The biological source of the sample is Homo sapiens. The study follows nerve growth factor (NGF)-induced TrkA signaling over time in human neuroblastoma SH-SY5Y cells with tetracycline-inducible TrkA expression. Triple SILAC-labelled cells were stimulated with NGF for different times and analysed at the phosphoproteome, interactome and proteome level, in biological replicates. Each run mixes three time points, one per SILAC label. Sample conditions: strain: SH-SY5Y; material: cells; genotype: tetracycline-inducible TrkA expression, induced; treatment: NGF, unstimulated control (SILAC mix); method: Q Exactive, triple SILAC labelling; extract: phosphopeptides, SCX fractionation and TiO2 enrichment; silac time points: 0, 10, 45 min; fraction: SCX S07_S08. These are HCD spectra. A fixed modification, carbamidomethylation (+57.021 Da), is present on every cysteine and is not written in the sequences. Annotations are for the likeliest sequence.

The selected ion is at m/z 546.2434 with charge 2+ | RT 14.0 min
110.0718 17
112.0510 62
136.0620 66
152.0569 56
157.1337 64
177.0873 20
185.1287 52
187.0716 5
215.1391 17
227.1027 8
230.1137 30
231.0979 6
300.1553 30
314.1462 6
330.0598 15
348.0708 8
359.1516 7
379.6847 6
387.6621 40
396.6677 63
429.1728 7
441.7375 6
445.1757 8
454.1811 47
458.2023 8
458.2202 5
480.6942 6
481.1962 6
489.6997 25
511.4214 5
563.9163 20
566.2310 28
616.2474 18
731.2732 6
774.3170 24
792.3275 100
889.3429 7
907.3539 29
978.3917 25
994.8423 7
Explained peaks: y2 +TG 177.09, y3 +H 314.15, y4 +D 429.17, y5 +H 566.23, y7 +PE 792.33, y7++ 396.67, y8 +D 907.35, y8++ 454.18, y9 +A 978.39, y9++ 489.70, b2 +IA 185.13, b3 +D 300.16, b8++ 458.20, y7-H2O 774.32, y7-H2O++ 387.66, y8-H2O 889.34, y8-H2O++ 445.18, y9-H2O++ 480.69, a2 157.13, int AD 187.07, int PE 227.10, int PEHDH 616.25, H immonium 110.07, y9-H2O++ isotope 481.20
Best hit: IADPEHDHTG
ID confidence: almost certain, 99%
Modifications: none
Mass error: +3.9 ppm
Bonds covered: 7 of 9
Protein: Mitogen-activated protein kinase 3 (MAPK3, P27361)
Species: Homo sapiens
Neutral mass: 1090.472 Da
Order not fixed by the main ion series: P4-E5, T9-G10